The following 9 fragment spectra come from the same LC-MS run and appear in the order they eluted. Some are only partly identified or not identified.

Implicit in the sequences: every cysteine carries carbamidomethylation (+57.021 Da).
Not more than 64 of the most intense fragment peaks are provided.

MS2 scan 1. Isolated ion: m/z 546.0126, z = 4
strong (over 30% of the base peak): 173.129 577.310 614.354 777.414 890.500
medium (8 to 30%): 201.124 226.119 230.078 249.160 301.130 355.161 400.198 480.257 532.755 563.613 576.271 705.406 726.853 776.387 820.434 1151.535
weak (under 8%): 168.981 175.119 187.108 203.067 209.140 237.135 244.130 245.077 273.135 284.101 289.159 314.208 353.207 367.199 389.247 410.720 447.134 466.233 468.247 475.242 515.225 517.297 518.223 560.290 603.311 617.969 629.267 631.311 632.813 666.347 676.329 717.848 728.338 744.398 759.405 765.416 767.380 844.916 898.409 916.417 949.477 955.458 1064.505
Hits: {"GGDVYHVTSLSDEDKPGTFR with an M+1 precursor": "secure, 99%"}
Backbone bonds with an ion: 15 of 19
Annotated peaks: 173.129 is internal VT-CO, 175.119 is y1, 201.124 is internal VT, 203.067 is internal SD, 209.140 is internal HV-CO, 230.078 is b3, 237.135 is internal HV, 244.130 is internal DK, 245.077 is internal DE, 273.135 is internal YH-CO, 289.159 is y5++, 301.130 is internal YH, 353.207 is y6++, 400.198 is internal VYH, 410.720 is y7++, 447.134 is internal SDED, 466.233 is y8-H2O++, 475.242 is y8++, 480.257 is y4, 515.225 is internal DVYH, 532.755 is y9++, 560.290 is y5-NH3, 563.613 is y15+++, 576.271 is y10++, 577.310 is y5, 617.969 is y16+++, 629.267 is b6, 632.813 is y11++, 676.329 is y12++, 705.406 is y6, 717.848 is y13-H2O++, 726.853 is y13++, 728.338 is b7, 767.380 is y14-H2O++, 776.387 is y14++, 820.434 is y7, 844.916 is y15++, 898.409 is b9-H2O, 916.417 is b9, 949.477 is y8, 1064.505 is y9, 1151.535 is y10

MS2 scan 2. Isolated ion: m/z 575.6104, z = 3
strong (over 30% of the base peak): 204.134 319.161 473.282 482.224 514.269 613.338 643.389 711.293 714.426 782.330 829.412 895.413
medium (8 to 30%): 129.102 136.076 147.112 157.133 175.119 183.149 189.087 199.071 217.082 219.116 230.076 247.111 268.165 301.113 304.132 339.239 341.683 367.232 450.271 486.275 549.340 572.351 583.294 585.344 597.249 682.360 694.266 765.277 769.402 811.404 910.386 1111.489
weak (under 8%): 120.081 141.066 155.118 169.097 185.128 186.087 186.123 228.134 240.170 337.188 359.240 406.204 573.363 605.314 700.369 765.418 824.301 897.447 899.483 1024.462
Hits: {"M[Oxidation]VGPIVSELANDYDGK with an M+1 precursor": "secure, 99%"}
Backbone bonds with an ion: 13 of 15
Annotated peaks: 129.102 is y1-H2O, 136.076 is imm. Y, 147.112 is y1, 157.133 is internal LA-CO, 185.128 is internal LA, 186.087 is internal AN, 186.123 is y2-H2O, 189.087 is internal SE-CO, 199.071 is internal SE-H2O, 204.134 is y2, 217.082 is internal SE, 219.116 is a2, 230.076 is internal ND, 247.111 is b2, 268.165 is internal GPI, 301.113 is internal AND, 304.132 is b3, 319.161 is y3, 337.188 is b4-CH4SO, 367.232 is internal VGPI, 450.271 is b5-CH4SO, 482.224 is y4, 486.275 is a5, 514.269 is b5, 549.340 is b6-CH4SO, 585.344 is a6, 597.249 is y5, 613.338 is b6, 682.360 is b7-H2O, 694.266 is y6-NH3, 700.369 is b7, 711.293 is y6, 765.418 is b8-CH4SO, 782.330 is y7, 811.404 is b8-H2O, 829.412 is b8, 895.413 is y8, 1024.462 is y9, 1111.489 is y10

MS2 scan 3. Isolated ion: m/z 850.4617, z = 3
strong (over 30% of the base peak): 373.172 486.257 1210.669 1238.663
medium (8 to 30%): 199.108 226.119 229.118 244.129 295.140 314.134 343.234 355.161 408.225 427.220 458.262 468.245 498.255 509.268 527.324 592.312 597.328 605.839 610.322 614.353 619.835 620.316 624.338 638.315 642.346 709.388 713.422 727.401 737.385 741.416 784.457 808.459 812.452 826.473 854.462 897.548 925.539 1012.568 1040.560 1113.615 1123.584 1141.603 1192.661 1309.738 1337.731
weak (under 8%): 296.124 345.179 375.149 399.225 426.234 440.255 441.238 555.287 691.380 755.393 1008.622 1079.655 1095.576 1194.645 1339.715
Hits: {"SGVEIPAGS[Formyl]ITTVVPTDLAVSPSPVK": "outside chance, 30%", "SGVEIPAGSITTVVPTDLAVS[Formyl]PSPVK": "outside chance, 15%", "SGVEIPAGSITT[Formyl]VVPTDLAVSPSPVK": "outside chance, 10%", "SGVEIPAGSIT[Formyl]TVVPTDLAVSPSPVK": "outside chance, 10%"}
These differ only in where the modification sits.
Annotated peaks for the leading candidate: 199.108 is internal PT, 226.119 is b3-H2O, 229.118 is internal VE, 244.129 is b3, 296.124 is internal PTD-H2O, 314.134 is internal PTD, 343.234 is y3, 345.179 is a4, 355.161 is b4-H2O, 373.172 is b4, 399.225 is internal GVEI, 427.220 is internal PTDL, 458.262 is a5, 468.245 is b5-H2O, 486.257 is b5, 498.255 is internal PTDLA, 527.324 is y5, 597.328 is y6-NH3, 605.839 is y12++, 614.353 is y6, 713.422 is y7, 784.457 is y8, 897.548 is y9, 1012.568 is y10, 1113.615 is y11, 1192.661 is y12-H2O, 1194.645 is y24-NH3++, 1210.669 is y12, 1309.738 is y13, 1339.715 is b14

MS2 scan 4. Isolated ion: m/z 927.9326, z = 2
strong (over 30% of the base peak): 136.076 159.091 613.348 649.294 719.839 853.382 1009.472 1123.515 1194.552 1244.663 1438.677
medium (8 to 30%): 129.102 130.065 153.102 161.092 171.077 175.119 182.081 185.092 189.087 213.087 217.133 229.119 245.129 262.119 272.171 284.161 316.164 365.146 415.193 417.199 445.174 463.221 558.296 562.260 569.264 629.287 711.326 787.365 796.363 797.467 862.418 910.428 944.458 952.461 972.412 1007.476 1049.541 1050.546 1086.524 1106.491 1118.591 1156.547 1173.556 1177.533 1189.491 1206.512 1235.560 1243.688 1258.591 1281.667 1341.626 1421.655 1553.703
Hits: {"TSLDPFANGVGFSFN[Ammonia-loss]GNK": "outside chance, 35%", "TSLDPFANGVGFSFNGN[Ammonia-loss]K": "outside chance, 35%"}
These differ only in where the modification sits.
Annotated peaks for the leading candidate: 129.102 is y1-H2O, 161.092 is a2, 171.077 is b2-H2O, 185.092 is internal DP-CO, 189.087 is b2, 213.087 is internal DP, 217.133 is internal PF-CO, 229.119 is internal LD, 245.129 is internal PF, 284.161 is b3-H2O, 316.164 is internal PFA, 415.193 is y4, 417.199 is b4, 562.260 is y5, 649.294 is y6, 711.326 is y14-NH3++, 719.839 is y14++, 796.363 is y7, 853.382 is y8, 952.461 is y9, 1009.472 is y10, 1106.491 is y11-NH3, 1123.515 is y11, 1177.533 is y12-NH3, 1194.552 is y12, 1341.626 is y13, 1421.655 is y14-NH3, 1438.677 is y14, 1553.703 is y15

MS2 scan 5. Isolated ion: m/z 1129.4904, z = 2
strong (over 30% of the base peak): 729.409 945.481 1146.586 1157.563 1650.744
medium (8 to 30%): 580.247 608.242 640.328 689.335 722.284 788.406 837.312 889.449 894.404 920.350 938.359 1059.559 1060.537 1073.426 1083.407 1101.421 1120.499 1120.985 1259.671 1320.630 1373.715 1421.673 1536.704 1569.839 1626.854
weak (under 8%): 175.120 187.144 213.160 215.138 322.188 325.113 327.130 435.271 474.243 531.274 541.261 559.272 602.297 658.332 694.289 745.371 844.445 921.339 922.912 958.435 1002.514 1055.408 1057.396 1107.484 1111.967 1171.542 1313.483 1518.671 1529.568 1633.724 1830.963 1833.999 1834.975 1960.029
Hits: {"T[Dehydrated]DGSAGHNDTYPDTDFFLFR": "uncertain, 40%", "TD[Dehydrated]GSAGHNDTYPDTDFFLFR": "outside chance, 30%", "TDGS[Dehydrated]AGHNDTYPDTDFFLFR": "outside chance, 20%"}
These differ only in where the modification sits.
Annotated peaks for the leading candidate: 175.120 is y1, 322.188 is y2, 325.113 is b4-H2O, 435.271 is y3, 580.247 is a7, 608.242 is b7, 694.289 is a8, 722.284 is b8, 729.409 is y5, 837.312 is b9, 894.404 is y14++, 920.350 is b10-H2O, 921.339 is b10-NH3, 922.912 is y15++, 938.359 is b10, 945.481 is y7, 958.435 is y16++, 1073.426 is a11, 1083.407 is b11-H2O, 1101.421 is b11, 1120.985 is precursor-NH3++, 1157.563 is y9, 1320.630 is y10, 1421.673 is y11, 1529.568 is b15, 1536.704 is y12, 1633.724 is y13-NH3, 1650.744 is y13

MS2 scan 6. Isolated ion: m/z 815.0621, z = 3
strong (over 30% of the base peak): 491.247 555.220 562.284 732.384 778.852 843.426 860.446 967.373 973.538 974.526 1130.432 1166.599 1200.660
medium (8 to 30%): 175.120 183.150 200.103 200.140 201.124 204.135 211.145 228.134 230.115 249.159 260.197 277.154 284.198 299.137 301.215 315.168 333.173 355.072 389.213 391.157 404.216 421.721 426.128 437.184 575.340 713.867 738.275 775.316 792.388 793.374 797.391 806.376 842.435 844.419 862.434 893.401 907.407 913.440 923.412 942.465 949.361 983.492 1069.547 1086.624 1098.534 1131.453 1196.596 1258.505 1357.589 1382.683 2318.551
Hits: {"LYCN[Deamidated]GETQYINILQGLASAEGK": "probable, 95%"}
Backbone bonds with an ion: 15 of 21
Annotated peaks: 200.140 is internal IN-CO, 204.135 is y2, 228.134 is internal IN, 230.115 is internal TQ, 249.159 is a2, 277.154 is b2, 315.168 is y3-H2O, 333.173 is y3, 404.216 is y4, 421.721 is y9-H2O++, 437.184 is b3, 491.247 is y5, 562.284 is y6, 732.384 is y8, 738.275 is b6, 842.435 is y9-H2O, 843.426 is y9-NH3, 860.446 is y9, 949.361 is b8-H2O, 967.373 is b8, 973.538 is y10, 1086.624 is y11, 1130.432 is b9, 1200.660 is y12, 1357.589 is b11

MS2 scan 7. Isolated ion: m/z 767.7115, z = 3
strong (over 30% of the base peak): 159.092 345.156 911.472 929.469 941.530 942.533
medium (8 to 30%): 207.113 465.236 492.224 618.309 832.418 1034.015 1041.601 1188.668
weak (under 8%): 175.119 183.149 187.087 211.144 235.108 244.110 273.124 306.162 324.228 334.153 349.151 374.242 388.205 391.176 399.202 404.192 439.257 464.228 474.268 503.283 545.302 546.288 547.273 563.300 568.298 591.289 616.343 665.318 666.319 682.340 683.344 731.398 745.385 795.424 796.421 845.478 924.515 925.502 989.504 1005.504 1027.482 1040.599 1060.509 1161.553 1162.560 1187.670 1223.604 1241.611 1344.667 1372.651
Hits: unidentified

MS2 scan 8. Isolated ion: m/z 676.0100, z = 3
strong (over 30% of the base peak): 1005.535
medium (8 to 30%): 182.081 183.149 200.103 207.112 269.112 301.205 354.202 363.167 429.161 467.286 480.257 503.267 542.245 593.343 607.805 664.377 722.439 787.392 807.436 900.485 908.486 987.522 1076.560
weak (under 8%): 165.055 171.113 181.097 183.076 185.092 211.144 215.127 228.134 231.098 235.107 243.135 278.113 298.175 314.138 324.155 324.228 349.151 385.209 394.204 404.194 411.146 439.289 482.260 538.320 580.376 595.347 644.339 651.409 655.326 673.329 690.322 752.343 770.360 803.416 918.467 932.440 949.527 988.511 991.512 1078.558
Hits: {"ETTDLLNYAPTE[Methyl]ALSAFR": "probable, 90%"}
Backbone bonds with an ion: 10 of 17
Annotated peaks: 207.112 is internal YA-CO, 228.134 is internal LN, 231.098 is b2, 235.107 is internal YA, 278.113 is internal NY, 314.138 is b3-H2O, 349.151 is internal NYA, 429.161 is b4-H2O, 480.257 is y4, 503.267 is y9++, 542.245 is b5-H2O, 593.343 is y5, 655.326 is b6-H2O, 664.377 is y6, 673.329 is b6, 770.360 is b7-NH3, 787.392 is b7, 807.436 is y7, 908.486 is y8, 932.440 is b8-H2O, 987.522 is y9-H2O, 988.511 is y9-NH3, 1005.535 is y9, 1076.560 is y10

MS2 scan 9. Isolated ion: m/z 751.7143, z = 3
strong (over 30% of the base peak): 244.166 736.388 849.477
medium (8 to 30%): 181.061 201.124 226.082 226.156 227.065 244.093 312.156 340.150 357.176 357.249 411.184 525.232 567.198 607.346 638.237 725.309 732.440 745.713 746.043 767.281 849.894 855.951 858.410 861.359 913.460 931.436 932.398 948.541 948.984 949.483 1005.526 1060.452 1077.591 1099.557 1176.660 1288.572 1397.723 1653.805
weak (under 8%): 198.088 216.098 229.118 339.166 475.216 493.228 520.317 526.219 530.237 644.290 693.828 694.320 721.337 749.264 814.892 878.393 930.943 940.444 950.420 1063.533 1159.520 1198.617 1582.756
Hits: {"QDLADAELAQVEVLESYLPK plus a sodium ion in place of a proton (+21.982 Da), site not determined": "probable, 90%"}
Annotated peaks: 201.124 is internal DL-CO, 216.098 is a2, 226.082 is b2-H2O, 226.156 is y2-H2O, 227.065 is b2-NH3, 229.118 is internal DL, 244.093 is b2, 244.166 is y2, 339.166 is b3-H2O, 340.150 is b3-NH3, 357.176 is b3, 357.249 is y3, 411.184 is b4-NH3, 493.228 is internal E[Cation:Na]VLE, 520.317 is y4, 525.232 is b5-H2O, 526.219 is b5-NH3, 607.346 is y5, 725.309 is b7-H2O, 736.388 is y6, 745.713 is precursor-H2O+++, 746.043 is precursor-NH3+++, 849.477 is y7, 855.951 is y15++, 913.460 is y16++, 948.541 is y8, 948.984 is y17++, 949.483 is y17++ M+1, 1005.526 is y18++, 1099.557 is y9, 1288.572 is b12-NH3, 1397.723 is y12

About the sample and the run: The sample originates from Segatella baroniae B14. The peptides come from proteins digested with trypsin. Recorded with HCD fragmentation (instrument: Q Exactive HF).